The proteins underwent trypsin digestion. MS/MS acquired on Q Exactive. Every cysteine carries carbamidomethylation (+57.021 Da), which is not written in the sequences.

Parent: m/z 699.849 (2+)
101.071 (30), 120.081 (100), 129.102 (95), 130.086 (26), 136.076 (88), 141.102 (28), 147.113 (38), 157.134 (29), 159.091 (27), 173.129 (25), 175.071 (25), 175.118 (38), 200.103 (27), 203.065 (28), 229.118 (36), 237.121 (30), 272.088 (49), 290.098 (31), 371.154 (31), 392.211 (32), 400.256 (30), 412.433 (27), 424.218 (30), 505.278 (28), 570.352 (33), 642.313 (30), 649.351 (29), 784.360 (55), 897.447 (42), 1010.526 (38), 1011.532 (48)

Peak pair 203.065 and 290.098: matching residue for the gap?
Delta = 87.033; match: serine (S) (residue mass 87.032).

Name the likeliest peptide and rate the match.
{"SDSVLLSCIGGYK": "99%"}

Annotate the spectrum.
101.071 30 ?
120.081 100 ?
129.102 95 y1-H2O
130.086 26 y1-NH3
136.076 88 imm(Y)
141.102 28 ?
147.113 38 y1
157.134 29 ?
159.091 27 ?
173.129 25 ?
175.071 25 a2
175.118 38 ?
200.103 27 ?
203.065 28 b2
229.118 36 ?
237.121 30 ?
272.088 49 b3-H2O
290.098 31 b3
371.154 31 b4-H2O
392.211 32 ?
400.256 30 ?
412.433 27 ?
424.218 30 y4
505.278 28 ?
570.352 33 ?
642.313 30 ?
649.351 29 ?
784.360 55 y7
897.447 42 y8
1010.526 38 y9
1011.532 48 y9 isotope

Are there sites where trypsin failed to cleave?
It has none.

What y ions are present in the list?
y1, y4, y7, y8 and y9.